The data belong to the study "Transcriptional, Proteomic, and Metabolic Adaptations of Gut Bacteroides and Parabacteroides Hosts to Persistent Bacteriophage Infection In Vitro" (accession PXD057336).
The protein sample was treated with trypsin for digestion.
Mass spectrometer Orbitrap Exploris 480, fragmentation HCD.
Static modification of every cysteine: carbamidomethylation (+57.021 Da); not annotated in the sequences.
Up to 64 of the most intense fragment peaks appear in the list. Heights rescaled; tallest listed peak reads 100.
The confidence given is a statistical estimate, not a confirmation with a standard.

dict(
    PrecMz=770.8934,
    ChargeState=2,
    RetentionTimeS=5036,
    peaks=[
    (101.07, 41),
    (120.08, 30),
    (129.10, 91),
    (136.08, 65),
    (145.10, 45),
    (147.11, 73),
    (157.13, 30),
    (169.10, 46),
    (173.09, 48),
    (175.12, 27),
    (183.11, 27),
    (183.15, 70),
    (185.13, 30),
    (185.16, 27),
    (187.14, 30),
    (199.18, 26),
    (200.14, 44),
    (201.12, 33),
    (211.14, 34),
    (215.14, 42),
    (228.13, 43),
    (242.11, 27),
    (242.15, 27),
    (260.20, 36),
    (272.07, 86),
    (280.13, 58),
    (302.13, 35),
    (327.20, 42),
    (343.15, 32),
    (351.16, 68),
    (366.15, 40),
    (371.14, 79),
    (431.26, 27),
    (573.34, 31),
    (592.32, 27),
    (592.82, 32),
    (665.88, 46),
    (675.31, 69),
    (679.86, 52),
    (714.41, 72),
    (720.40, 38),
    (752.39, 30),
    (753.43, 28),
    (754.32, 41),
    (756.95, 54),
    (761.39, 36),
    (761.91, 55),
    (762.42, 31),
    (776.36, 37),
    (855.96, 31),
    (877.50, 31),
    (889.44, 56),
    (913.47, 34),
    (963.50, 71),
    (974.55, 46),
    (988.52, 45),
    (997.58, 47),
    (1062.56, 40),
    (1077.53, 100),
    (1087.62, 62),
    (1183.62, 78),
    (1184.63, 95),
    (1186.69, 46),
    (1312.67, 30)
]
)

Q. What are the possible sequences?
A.
1) (pyro)-QAPAINNEFAAGNLK: confident, 99%

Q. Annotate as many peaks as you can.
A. {"y10": 1077.53, "y1-H2O": 129.10, "y1": 147.11, "y9": 963.50, "b7-NH3": 675.31, "b4": 351.16, "b3": 280.13, "y13++": 679.86, "immonium Q": 101.07, "y7": 720.40, "y2": 260.20, "y6": 573.34, "immonium F": 120.08, "y4": 431.26}

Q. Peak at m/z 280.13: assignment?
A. The m/z 280.13 peak is b3, meaning the first 3 residues (QAP), charge 1+.

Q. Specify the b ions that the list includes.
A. b3 and b4.

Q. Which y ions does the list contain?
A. y1, y2, y4, y6, y7, y9, y10 and y13.